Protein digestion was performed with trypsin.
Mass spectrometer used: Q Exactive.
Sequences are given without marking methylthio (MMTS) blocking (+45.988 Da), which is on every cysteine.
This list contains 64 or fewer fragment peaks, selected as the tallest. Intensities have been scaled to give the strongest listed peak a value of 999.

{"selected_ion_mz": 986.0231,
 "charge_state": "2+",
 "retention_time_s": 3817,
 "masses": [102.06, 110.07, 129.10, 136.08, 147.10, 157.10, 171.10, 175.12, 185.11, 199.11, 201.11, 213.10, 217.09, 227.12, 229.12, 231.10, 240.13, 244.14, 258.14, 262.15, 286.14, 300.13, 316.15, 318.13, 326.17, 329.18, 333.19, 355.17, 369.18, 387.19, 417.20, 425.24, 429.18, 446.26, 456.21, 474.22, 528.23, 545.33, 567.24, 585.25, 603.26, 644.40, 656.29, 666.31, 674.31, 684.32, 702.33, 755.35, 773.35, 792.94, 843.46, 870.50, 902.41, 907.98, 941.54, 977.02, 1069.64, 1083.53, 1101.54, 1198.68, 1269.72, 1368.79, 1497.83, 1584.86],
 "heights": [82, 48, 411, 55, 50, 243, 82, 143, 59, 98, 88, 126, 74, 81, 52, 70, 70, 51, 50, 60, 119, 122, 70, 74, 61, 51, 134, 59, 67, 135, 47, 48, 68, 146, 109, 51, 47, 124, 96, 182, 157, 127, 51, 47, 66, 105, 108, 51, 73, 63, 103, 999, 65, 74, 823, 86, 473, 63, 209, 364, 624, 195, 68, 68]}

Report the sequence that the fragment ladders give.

Taking the precursor at m/z 986.0231 with its charge of 2+, we get a neutral mass of 1970.032 Da.

Reading the y ions from the C-terminus, with water plus a proton (19.018) as the start:
y1 175.12: +156.10 = R
y2 262.15: +87.03 = S
y3 333.19: +71.04 = A
y? 870.50: +537.31 = a gap, left open
y? 941.54: +71.04 = A
y? 1069.64: +128.10 = K
y? 1198.68: +129.04 = E
y? 1269.72: +71.04 = A
y? 1368.79: +99.07 = V
y? 1497.83: +129.04 = E
y? 1584.86: +87.03 = S
What remains between the final y ion and the whole peptide (MH+)? 386.18 = a gap, left open

b series, read from the N-terminus, beginning at a proton (1.007):
b? 157.10: +156.09 = perhaps R, or G + V (order unknown)
b? 286.14: +129.04 = E
b? 387.19: +101.05 = T
b? 474.22: +87.03 = S
b? 603.26: +129.04 = E
b? 702.33: +99.07 = V
b? 902.41: +200.08 = perhaps A + E (order unknown)
b? 1101.54: +199.13 = perhaps A + K (order unknown)

The steps fix [156.09]ETSEVAEKA[537.31]ASR, where a mass stands for residues that they leave open.

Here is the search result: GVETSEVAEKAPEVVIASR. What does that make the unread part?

GV accounts for the 156.09 gap (calc. 156.090).
PEVVI accounts for the 537.31 gap (calc. 537.316).
Its calculated mass is 1970.032 Da, and the precursor gives 1970.032.

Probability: 99%
Ion assignments:
* 175.12 = y1
* 262.15 = y2
* 333.19 = y3
* 870.50 = y8
* 941.54 = y9
* 1069.64 = y10
* 1198.68 = y11
* 1269.72 = y12
* 1368.79 = y13
* 1497.83 = y14
* 1584.86 = y15
* 792.94 = y15^2
* 843.46 = y16^2
* 907.98 = y17^2
* 157.10 = b2
* 286.14 = b3
* 387.19 = b4
* 474.22 = b5
* 603.26 = b6
* 702.33 = b7
* 902.41 = b9
* 1101.54 = b11
* 369.18 = b4-H2O
* 456.21 = b5-H2O
* 585.25 = b6-H2O
* 684.32 = b7-H2O
* 755.35 = b8-H2O
* 1083.53 = b11-H2O
* 129.10 = a2
* 977.02 = precursor-H2O^2
* 229.12 = internal VE
* 231.10 = internal ET
* 316.15 = internal SEV
* 318.13 = internal ETS
* 326.17 = internal PEV
* 417.20 = internal VETS
* 425.24 = internal PEVV
* 102.06 = imm(E)